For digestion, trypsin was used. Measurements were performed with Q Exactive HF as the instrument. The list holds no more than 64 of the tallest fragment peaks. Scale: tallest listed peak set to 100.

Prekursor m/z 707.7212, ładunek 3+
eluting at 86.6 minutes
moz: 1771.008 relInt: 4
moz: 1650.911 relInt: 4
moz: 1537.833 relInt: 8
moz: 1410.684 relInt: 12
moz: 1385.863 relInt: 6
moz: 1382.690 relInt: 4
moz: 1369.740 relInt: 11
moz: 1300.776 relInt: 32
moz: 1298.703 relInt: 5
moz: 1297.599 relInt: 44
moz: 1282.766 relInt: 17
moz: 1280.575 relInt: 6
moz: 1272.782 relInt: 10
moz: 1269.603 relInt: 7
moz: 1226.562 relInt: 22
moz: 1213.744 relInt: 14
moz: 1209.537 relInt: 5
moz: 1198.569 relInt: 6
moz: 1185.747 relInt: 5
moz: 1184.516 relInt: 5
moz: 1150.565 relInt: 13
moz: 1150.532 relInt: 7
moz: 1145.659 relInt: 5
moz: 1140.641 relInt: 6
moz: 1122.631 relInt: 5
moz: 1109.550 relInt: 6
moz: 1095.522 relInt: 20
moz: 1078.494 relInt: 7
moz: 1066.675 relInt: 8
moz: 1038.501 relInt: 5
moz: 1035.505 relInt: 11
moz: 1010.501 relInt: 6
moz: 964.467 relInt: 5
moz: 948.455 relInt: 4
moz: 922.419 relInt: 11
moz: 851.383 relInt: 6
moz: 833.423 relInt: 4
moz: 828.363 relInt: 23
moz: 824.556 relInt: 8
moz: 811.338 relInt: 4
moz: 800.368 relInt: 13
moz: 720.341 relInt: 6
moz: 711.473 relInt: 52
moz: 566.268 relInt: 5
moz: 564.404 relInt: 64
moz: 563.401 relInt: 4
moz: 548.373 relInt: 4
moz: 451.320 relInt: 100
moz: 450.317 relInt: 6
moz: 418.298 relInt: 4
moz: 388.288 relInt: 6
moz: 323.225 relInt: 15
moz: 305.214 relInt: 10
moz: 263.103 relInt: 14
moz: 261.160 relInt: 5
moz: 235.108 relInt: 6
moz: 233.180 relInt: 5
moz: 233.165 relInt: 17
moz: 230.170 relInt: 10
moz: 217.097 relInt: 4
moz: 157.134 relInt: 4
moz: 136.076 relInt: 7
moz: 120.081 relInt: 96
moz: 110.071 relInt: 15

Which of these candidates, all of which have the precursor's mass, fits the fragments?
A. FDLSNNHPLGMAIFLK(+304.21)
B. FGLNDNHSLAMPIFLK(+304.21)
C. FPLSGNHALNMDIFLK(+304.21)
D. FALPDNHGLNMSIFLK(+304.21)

It is A, FDLSNNHPLGMAIFLK(+304.21). b and y ions matched to peaks: 11 for A, 6 for B, 6 for C and 6 for D.

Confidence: 0.99
Marked peaks:
- 451.320: y1
- 120.081: imm F
- 564.404: y2
- 711.473: y3
- 1297.599: b12
- 828.363: b7
- 1226.562: b11
- 1095.522: b10
- 233.165: IF-CO internal
- 110.071: imm H
- 263.103: b2
- 800.368: a7
- 1410.684: b13
- 305.214: whole tag
- 824.556: y4
- 1078.494: b10-NH3
- 1269.603: a12
- 235.108: a2
- 1010.501: a9
- 1280.575: b12-NH3
- 1198.569: a11
- 1038.501: b9
- 261.160: IF internal
- 1209.537: b11-NH3
- 1382.690: a13
- 811.338: b7-NH3